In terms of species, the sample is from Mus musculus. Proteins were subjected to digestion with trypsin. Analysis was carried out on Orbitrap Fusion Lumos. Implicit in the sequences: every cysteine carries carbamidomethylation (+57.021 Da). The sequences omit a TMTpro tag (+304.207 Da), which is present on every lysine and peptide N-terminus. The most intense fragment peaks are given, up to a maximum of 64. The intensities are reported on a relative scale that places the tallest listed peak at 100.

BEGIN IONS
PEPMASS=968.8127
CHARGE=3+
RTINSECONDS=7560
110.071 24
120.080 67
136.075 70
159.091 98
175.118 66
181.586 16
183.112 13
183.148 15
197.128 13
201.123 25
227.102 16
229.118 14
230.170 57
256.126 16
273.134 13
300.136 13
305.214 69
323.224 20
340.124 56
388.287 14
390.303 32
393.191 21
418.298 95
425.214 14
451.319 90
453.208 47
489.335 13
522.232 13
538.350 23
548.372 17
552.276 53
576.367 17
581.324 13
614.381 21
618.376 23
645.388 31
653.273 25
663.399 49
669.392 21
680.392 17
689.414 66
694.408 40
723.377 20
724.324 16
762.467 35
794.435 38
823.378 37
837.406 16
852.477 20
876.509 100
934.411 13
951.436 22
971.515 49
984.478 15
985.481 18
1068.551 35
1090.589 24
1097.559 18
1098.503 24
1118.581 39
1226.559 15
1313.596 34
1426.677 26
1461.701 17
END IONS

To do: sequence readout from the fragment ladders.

The 3+ precursor at m/z 968.8127 corresponds to a neutral mass of 2903.416 Da.

We read the y series from the C-terminus, starting from water plus a proton (19.018):
y1 175.118: +156.100 = R
y3 393.191: +218.073 = a gap that fits A + M(+15.99), or M + S (order open)
y4 522.232: +129.041 = E
y5 653.273: +131.041 = M
y7 823.378: +170.105 = a gap that fits A + V, or G + L/I (order open)
y8 951.436: +128.058 = Q
y9 1098.503: +147.067 = F
y10 1226.559: +128.056 = Q
y11 1313.596: +87.037 = S
y12 1426.677: +113.081 = L/I
From the end of the y ladder to the whole peptide (MH+): 1477.75 = an unread stretch

b ions in order from the N-terminus, measured from a proton (1.007):
b1 418.298: +417.291 = L/I with the terminal +304.21
b2 489.335: +71.037 = A
b3 576.367: +87.032 = S
b4 663.399: +87.032 = S
b5 762.467: +99.068 = V
b6 876.509: +114.042 = N

Between the cleavages of b 876.509 and y 1426.677, by the precursor mass: 602.24 = an unread stretch

Putting the steps together: LASSVN<602.24>LSQFQ<170.105>ME<218.073>R. This is not a full sequence. Leu and Ile weigh the same, so both are written L.

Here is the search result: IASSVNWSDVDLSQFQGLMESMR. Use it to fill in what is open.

- WSDVD: calculated 602.234, observed 602.24
- GL: calculated 170.106, observed 170.105
- SM: calculated 218.073, observed 218.073
Its calculated mass is 2903.412 Da, and the precursor gives 2903.416.

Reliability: confident
Annotated peaks:
ion	m/z
b6	876.509
W immonium	159.091
b1	418.298
intact tag	305.214
F immonium	120.080
y1	175.118
b4	663.399
y7	823.378
b5	762.467
y11	1313.596
a1	390.303
b4-H2O	645.388
y12	1426.677
y5	653.273
int. LS	201.123
y9	1098.503
y8	951.436
y3	393.191
b3	576.367
a3	548.372
y10	1226.559
int. DL	229.118
int. LS-H2O	183.112
b2	489.335
y8-NH3	934.411
y4	522.232